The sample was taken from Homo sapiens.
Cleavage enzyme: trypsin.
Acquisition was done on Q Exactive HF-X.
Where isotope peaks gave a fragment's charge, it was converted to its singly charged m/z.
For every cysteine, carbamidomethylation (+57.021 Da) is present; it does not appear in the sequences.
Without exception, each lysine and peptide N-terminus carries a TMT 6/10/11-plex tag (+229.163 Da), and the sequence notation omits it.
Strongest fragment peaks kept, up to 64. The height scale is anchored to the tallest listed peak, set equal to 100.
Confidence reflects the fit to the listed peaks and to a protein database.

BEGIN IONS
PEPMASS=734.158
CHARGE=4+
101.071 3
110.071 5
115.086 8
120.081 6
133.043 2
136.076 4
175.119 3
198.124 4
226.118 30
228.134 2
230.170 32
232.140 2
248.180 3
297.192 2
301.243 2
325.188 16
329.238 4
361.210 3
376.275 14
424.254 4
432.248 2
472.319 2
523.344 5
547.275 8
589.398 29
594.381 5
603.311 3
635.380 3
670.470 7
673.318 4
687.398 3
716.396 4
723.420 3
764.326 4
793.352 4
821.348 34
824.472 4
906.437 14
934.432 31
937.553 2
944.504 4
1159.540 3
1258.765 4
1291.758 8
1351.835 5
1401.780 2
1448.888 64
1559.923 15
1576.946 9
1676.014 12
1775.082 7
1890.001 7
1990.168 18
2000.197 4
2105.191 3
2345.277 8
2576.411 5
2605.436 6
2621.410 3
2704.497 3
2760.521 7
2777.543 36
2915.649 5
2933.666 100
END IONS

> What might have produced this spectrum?
MADCGGLPQVVQPGKLTEAFK (prob. 0.99)

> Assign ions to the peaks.
y9: 1448.888
b6: 821.348
whole tag: 230.170
b7: 934.432
PQV internal: 325.188
y10-17: 1559.923
a7: 906.437
y1: 376.275
y11: 1676.014
y10: 1576.946
b3: 547.275
y12: 1775.082
imm F: 120.081
y3: 594.381
y8: 1351.835
y2: 523.344
y14: 2000.197
b5: 764.326
y5: 824.472
a6: 793.352
PQVV internal: 424.254
b1: 361.210
b9: 1159.540
imm Q: 101.071
y4: 723.420
GGL internal: 228.134
b2: 432.248
y6: 937.553
imm C(cam): 133.043

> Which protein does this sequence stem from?
Protein NDRG3 (NDRG3, Q9UGV2), residues 287 to 307.

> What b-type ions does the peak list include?
b1, b2, b3, b5, b6, b7 and b9.